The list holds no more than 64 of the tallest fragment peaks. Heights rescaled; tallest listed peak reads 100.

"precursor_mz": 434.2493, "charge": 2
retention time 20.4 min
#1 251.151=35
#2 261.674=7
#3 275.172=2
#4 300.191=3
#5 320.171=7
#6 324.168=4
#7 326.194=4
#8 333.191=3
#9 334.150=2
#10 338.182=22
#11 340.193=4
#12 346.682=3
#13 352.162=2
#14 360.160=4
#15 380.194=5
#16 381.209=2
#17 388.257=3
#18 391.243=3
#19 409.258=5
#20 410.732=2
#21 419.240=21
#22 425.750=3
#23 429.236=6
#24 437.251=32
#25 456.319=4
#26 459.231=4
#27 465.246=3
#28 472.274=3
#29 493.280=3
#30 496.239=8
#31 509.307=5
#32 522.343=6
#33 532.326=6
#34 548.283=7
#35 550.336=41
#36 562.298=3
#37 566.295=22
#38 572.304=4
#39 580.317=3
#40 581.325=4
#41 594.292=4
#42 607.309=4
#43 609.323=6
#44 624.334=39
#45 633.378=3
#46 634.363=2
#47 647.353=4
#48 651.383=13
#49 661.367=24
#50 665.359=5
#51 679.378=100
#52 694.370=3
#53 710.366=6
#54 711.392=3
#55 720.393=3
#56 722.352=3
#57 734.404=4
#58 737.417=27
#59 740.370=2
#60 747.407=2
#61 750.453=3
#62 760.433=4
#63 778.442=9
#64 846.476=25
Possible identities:
1) IHSVIEVA [good, 95%]
Chemical formula: C39H66N10O12
Error: -2.4 ppm
Matched intensity: 57%
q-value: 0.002
Protein: FHA domain/TonB domain protein (MXAN_4867, Q1D2U8)
Position in protein: 46-53
Observed mass: 866.484 Da
Cleavage: one end was not made by the enzyme
Residues whose order the peaks leave open: I1-H2
Annotated peaks:
#1 251.151=35 (b2)
#2 261.674=7 (n/a)
#3 275.172=2 (n/a)
#4 300.191=3 (int(SVI))
#5 320.171=7 (b3-H2O)
#6 324.168=4 (int(HSV))
#7 326.194=4 (n/a)
#8 333.191=3 (n/a)
#9 334.150=2 (n/a)
#10 338.182=22 (b3)
#11 340.193=4 (b6²⁺)
#12 346.682=3 (n/a)
#13 352.162=2 (n/a)
#14 360.160=4 (n/a)
#15 380.194=5 (n/a)
#16 381.209=2 (n/a)
#17 388.257=3 (n/a)
#18 391.243=3 (n/a)
#19 409.258=5 (a4)
#20 410.732=2 (n/a)
#21 419.240=21 (b4-H2O)
#22 425.750=3 (n/a)
#23 429.236=6 (int(SVIE))
#24 437.251=32 (b4)
#25 456.319=4 (n/a)
#26 459.231=4 (n/a)
#27 465.246=3 (n/a)
#28 472.274=3 (n/a)
#29 493.280=3 (n/a)
#30 496.239=8 (n/a)
#31 509.307=5 (n/a)
#32 522.343=6 (a5)
#33 532.326=6 (b5-H2O)
#34 548.283=7 (n/a)
#35 550.336=41 (b5)
#36 562.298=3 (n/a)
#37 566.295=22 (n/a)
#38 572.304=4 (n/a)
#39 580.317=3 (n/a)
#40 581.325=4 (n/a)
#41 594.292=4 (n/a)
#42 607.309=4 (n/a)
#43 609.323=6 (n/a)
#44 624.334=39 (n/a)
#45 633.378=3 (n/a)
#46 634.363=2 (n/a)
#47 647.353=4 (n/a)
#48 651.383=13 (a6)
#49 661.367=24 (b6-H2O)
#50 665.359=5 (n/a)
#51 679.378=100 (b6)
#52 694.370=3 (n/a)
#53 710.366=6 (n/a)
#54 711.392=3 (n/a)
#55 720.393=3 (n/a)
#56 722.352=3 (n/a)
#57 734.404=4 (n/a)
#58 737.417=27 (n/a)
#59 740.370=2 (n/a)
#60 747.407=2 (n/a)
#61 750.453=3 (a7)
#62 760.433=4 (b7-H2O)
#63 778.442=9 (b7)
#64 846.476=25 (n/a)

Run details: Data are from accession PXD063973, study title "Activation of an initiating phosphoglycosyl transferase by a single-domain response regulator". Organism of origin: Myxococcus xanthus DK 1622. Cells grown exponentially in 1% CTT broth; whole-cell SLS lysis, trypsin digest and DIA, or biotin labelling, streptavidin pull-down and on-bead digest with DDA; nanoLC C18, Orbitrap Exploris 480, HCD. Proteins were proteolysed with trypsin. Instrument: Orbitrap Exploris 480; fragmentation: HCD.